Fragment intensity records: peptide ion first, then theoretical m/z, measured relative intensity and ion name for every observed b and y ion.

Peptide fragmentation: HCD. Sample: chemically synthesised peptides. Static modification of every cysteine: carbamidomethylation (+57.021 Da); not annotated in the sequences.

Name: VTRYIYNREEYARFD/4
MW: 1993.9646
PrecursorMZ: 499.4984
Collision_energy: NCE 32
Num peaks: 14
357.224 3 b3
437.214 1 y3
508.251 4 y4
520.288 4 b4
543.254 2 y8++
598.957 9 y13+++
600.276 13 y9++
632.639 100 y14+++
662.836 4 b10++
671.315 3 y5
681.807 26 y10++
738.349 2 y11++
800.357 1 y6
819.881 2 y12++

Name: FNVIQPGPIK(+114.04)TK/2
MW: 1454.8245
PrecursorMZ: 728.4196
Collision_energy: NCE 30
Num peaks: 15
147.113 1 y1
248.160 2 y2
262.119 53 b2
361.187 45 b3
427.758 3 y7++
474.271 9 b4
490.298 7 y3
602.330 3 b5
700.435 5 y5
757.457 9 y6
854.509 100 y7
966.541 8 b9
982.568 6 y8
1095.652 11 y9
1194.720 3 y10

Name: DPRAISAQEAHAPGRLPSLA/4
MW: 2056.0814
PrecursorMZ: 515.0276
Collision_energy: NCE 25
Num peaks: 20
203.139 11 y2
320.674 7 b6++
356.193 4 b7++
405.745 4 y8++
420.222 4 b8++
440.225 14 b4
449.577 4 y13+++
502.267 4 y15+++
545.312 11 y11++
553.309 7 b5
609.833 18 y12++
618.990 100 b18+++
640.341 7 b6
648.025 4 y19+++
656.685 68 b19+++
673.862 25 y13++
709.381 14 y14++
711.378 4 b7
752.897 36 y15++
810.483 7 y8

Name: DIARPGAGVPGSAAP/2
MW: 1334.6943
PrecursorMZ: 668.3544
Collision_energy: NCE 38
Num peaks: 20
116.071 69 y1
187.108 24 y2
229.118 4 b2
258.145 2 y3
300.155 1 b3
369.698 1 b8++
419.233 5 b9++
456.257 13 b4
467.759 2 b10++
499.251 8 y6
610.331 1 b6
681.368 2 b7
738.389 19 b8
837.458 100 b9
991.532 4 b11
1036.553 1 y12
1078.564 7 b12
1107.591 2 y13
1149.601 11 b13
1220.638 13 b14

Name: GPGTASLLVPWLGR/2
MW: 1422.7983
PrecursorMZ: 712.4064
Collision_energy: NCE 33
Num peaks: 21
155.081 11 b2
175.119 3 y1
212.103 10 b3
232.140 7 y2
313.151 11 b4
345.224 3 y3
384.188 9 b5
471.220 3 b6
531.304 2 y4
584.304 4 b7
628.357 100 y5
683.896 2 y13++
697.388 4 b8
727.425 41 y6
796.456 4 b9
840.509 52 y7
953.593 21 y8
1040.625 50 y9
1111.662 30 y10
1212.710 5 y11
1269.731 11 y12

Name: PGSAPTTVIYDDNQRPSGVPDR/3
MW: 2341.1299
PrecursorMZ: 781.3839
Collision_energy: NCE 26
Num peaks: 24
155.081 5 b2
175.119 5 y1
242.114 10 b3
313.151 21 b4
410.203 2 b5
511.251 2 b6
563.292 7 y10++
612.299 1 b7
620.805 10 y11++
678.319 2 y12++
711.367 2 b8
727.373 1 y7
759.850 9 y13++
808.389 2 b15++
816.392 16 y14++
865.926 10 y15++
916.450 8 y16++
966.974 7 y17++
1015.500 100 y18++
1084.516 4 b21++
1094.535 10 y20++
1123.046 17 y21++
1217.568 2 b12
1712.824 1 b16

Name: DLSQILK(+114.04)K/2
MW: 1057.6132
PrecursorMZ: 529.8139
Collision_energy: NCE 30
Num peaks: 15
147.113 19 y1
229.118 68 b2
316.150 13 b3
372.242 4 y5++
389.251 45 y2
415.758 27 y6++
444.209 14 b4
472.300 5 y7++
502.335 77 y3
557.293 12 b5
615.419 73 y4
670.377 3 b6
743.477 26 y5
830.509 100 y6
912.515 3 b7

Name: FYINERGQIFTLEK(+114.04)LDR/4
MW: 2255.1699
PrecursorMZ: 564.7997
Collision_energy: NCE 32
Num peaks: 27
175.119 32 y1
290.146 26 y2
311.139 39 b2
323.188 10 y4++
379.208 5 y8+++
387.709 4 y5++
403.230 44 y3
444.251 19 y6++
494.775 9 y7++
504.749 8 b8++
561.291 17 b9++
568.309 6 y8++
573.644 5 y13+++
611.659 10 y14+++
645.368 63 y4
649.353 8 y15+++
717.391 9 y11++
774.410 100 y5
859.963 11 y13++
887.495 55 y6
916.984 43 y14++
988.542 63 y7
1008.490 12 b8
1041.536 7 b16++
1121.574 12 b9
1135.611 17 y8
1268.642 6 b10

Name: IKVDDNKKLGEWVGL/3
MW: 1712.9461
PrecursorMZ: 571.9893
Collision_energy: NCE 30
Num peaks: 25
132.102 56 y1
189.123 100 y2
242.186 29 b2
286.158 4 b5++
288.192 8 y3
341.255 13 b3
456.282 7 b4
471.274 3 b8++
474.271 2 y4
515.308 4 y9++
527.816 2 b9++
556.327 2 b10++
571.309 18 b5
620.848 9 b11++
629.843 4 y11++
687.357 7 y12++
713.888 43 b12++
736.891 24 y13++
763.422 41 b13++
791.933 20 b14++
800.938 15 y14++
813.446 7 b7
901.514 3 y8
1054.625 1 b9
1240.690 1 b11

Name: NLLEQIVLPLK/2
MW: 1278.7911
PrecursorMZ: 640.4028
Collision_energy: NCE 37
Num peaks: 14
147.113 17 y1
228.134 41 b2
260.197 10 y2
341.218 33 b3
357.250 100 y3
470.261 17 b4
470.334 32 y4
569.402 12 y5
598.320 2 b5
682.486 7 y6
711.404 2 b6
810.545 7 y7
939.587 11 y8
1052.671 9 y9

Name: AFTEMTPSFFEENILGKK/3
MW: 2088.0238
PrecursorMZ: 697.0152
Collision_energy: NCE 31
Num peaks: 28
147.113 10 y1
219.113 40 b2
275.208 5 y2
320.160 11 b3
332.229 22 y3
336.724 1 y6++
401.245 1 y7++
445.313 17 y4
449.203 2 b4
465.766 2 y8++
539.301 7 y9++
558.397 5 y5
612.835 8 y10++
656.351 8 y11++
672.440 10 y6
704.877 100 y12++
755.401 32 y13++
801.483 18 y7
820.921 12 y14++
885.443 6 y15++
930.525 26 y8
935.966 8 y16++
1077.594 30 y9
1224.662 10 y10
1311.694 11 y11
1408.747 40 y12
1509.795 5 y13
1640.835 2 y14

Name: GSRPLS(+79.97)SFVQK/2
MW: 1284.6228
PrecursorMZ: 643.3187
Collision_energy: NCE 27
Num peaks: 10
147.113 100 y1
275.171 70 y2
301.162 70 b3
374.240 18 y3
511.299 21 b5
521.308 30 y4
912.398 11 b8
985.475 35 y8
1011.466 71 b9
1139.525 42 b10

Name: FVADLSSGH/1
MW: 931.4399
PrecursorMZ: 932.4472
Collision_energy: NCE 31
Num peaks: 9
156.077 68 y1
213.098 47 y2
247.144 41 b2
300.130 62 y3
387.162 100 y4
433.208 41 b4
500.246 57 y5
615.273 33 y6
686.310 45 y7